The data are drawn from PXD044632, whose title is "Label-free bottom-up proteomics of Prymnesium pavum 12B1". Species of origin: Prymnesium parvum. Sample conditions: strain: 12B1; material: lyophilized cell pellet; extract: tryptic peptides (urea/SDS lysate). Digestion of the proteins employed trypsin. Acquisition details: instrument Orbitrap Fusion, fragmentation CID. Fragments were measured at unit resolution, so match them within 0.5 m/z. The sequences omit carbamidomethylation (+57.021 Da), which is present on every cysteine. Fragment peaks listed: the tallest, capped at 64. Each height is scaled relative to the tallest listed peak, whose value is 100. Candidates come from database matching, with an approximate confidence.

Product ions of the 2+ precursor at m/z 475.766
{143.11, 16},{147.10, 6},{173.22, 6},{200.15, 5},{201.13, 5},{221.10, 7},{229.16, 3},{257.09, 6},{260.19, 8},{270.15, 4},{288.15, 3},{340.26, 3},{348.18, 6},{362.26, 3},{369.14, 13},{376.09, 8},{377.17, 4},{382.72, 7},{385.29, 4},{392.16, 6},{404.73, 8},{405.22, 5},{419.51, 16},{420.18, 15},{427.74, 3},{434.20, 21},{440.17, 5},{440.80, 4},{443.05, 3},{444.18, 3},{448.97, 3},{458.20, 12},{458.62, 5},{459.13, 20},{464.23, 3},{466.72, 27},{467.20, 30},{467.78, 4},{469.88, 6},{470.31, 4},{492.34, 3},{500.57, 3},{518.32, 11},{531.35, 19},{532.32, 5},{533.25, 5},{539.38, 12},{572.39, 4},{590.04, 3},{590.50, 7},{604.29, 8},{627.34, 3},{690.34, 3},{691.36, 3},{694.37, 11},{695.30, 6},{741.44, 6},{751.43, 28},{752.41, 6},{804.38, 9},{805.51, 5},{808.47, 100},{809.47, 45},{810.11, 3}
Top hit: AAGGYSALLK (very strong)
Chemical formula: C43H71N11O13
Calculated monoisotopic mass: 949.5233 Da
Intensity explained: 54%
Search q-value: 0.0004
Protein match: PS II complex 12 kDa extrinsic protein (AB1Y20_003773, A0AB34J7H6)
Observed mass: 949.517 Da
Residues the ladder does not order: S6-L8
Assignments:
147.10  y1
260.19  y2
531.35  y5
694.37  y6
751.43  y7
808.47  y8
404.73  y8(2+)
143.11  b2
200.15  b3
257.09  b4
420.18  b5
691.36  b8
804.38  b9
229.16  a4
392.16  a5
466.72  precursor-H2O(2+)
532.32  y5 isotope
695.30  y6 isotope
752.41  y7 isotope
805.51  b9 isotope
809.47  y8 isotope